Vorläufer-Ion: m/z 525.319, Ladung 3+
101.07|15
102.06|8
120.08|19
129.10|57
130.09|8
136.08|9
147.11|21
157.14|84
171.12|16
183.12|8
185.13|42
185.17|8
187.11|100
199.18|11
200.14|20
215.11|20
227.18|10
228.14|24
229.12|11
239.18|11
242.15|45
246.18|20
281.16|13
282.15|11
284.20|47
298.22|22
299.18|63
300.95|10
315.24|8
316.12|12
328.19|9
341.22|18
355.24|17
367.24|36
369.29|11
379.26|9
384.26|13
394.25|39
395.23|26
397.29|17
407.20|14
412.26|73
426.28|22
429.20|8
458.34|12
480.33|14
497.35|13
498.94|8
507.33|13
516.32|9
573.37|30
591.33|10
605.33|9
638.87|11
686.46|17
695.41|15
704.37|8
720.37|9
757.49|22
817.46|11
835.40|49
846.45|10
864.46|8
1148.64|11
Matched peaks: 147.11 = y(1) +K, 246.18 = y(2) +V, 458.34 = y(4) +LV, 573.37 = y(5) +D, 686.46 = y(6) +L, 757.49 = y(7) +A, 1148.64 = y(10) +DFE, 638.87 = y(11)++ +K, 695.41 = y(12)++ +I, 185.13 = b(2) +AI, 298.22 = b(3) +I, 817.46 = b(7), 129.10 = y(1)-H2O, 130.09 = y(1)-NH3, 157.14 = a(2), 328.19 = DLV internal, 429.20 = EALD internal, 102.06 = imm E, 120.08 = imm F
Call: AIIKDFEALDLVVK 99%
Modifications: none | Molecular formula: C74H124N16O21 | Bonds covered: 9 of 13 | Source protein: Valine--tRNA ligase (valS, A0A291C1F8) | Taxon: Brochothrix thermosphacta | Neutral mass: 1572.935 Da

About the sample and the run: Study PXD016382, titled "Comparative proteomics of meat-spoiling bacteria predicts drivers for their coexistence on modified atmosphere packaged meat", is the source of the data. Protease for the digest: trypsin. Precursors were fragmented using HCD; instrument: Q Exactive HF-X.